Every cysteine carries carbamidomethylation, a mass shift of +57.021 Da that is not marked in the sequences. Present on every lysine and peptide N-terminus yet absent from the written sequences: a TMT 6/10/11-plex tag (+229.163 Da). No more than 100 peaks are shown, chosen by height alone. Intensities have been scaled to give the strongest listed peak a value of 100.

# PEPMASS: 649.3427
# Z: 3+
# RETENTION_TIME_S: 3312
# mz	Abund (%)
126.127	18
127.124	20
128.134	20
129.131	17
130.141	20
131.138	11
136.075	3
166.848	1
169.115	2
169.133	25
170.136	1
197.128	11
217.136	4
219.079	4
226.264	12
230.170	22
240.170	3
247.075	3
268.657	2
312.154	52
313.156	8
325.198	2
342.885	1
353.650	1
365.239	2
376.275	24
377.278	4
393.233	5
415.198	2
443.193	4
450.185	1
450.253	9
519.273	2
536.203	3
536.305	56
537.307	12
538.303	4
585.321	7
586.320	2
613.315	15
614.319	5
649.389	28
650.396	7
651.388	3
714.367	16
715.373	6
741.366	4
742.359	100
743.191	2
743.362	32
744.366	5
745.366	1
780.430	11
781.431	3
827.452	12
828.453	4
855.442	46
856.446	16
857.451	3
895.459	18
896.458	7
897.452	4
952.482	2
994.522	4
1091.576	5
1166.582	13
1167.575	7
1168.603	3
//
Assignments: 376.275 y(1) +K, 536.305 y(2) +C, 268.657 y(2)++, 325.198 y(3)++ +L, 780.430 y(4) +M, 895.459 y(5) +D, 994.522 y(6) +V, 1091.576 y(7) +P, 393.233 b(1) +Y, 450.253 b(2) +G, 613.315 b(3) +Y, 742.359 b(4) +E, 855.442 b(5) +I, 1166.582 b(8) +PVD, 519.273 y(2)-NH3, 365.239 a(1), 585.321 a(3), 714.367 a(4), 827.452 a(5), 169.133 int(PV-CO), 197.128 int(PV), 219.079 int(DM-CO), 247.075 int(DM), 312.154 int(PVD), 443.193 int(PVDM), 136.075 immonium Y, 230.170 whole tag, 126.127 tag reporter, 127.124 tag reporter, 128.134 tag reporter, 129.131 tag reporter, 130.141 tag reporter, 131.138 tag reporter, 170.136 int(PV-CO) iso1, 313.156 int(PVD) iso1, 377.278 y(1) iso1, 537.307 y(2) iso1, 586.320 a(3) iso1, 614.319 b(3) iso1, 715.373 a(4) iso1, 743.362 b(4) iso1, 744.366 b(4) iso2, 745.366 b(4) iso3, 781.431 y(4) iso1, 828.453 a(5) iso1, 856.446 b(5) iso1, 857.451 b(5) iso2, 896.458 y(5) iso1, 1167.575 b(8) iso1
Ranking:
- YGYEIPVDMLCK | 99%
PTMs: only the fixed ones | Molecular formula: C83[13C]8H142N16[15N]2O24S2 | Calculated monoisotopic mass: 1945.0095 Da | Error: -1.7 ppm | Matched intensity: 89% | Cleavages seen: 11 of 11 | Protein match: Proteasome subunit alpha type-6 (PSMA6, P60900) | Location: 105-116 | Residues the ladder does not order: none

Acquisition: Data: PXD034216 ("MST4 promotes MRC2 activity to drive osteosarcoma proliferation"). Origin (species): Homo sapiens. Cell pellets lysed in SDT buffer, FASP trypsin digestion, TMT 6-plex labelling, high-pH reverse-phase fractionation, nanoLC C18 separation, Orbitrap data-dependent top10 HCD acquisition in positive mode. The sample: strain: SaOS-2; material: osteosarcoma cells; tmt mix: MST4 overexpression and empty vector control, three replicates each. Protease used: trypsin. Data were collected with HCD fragmentation on Orbitrap Fusion.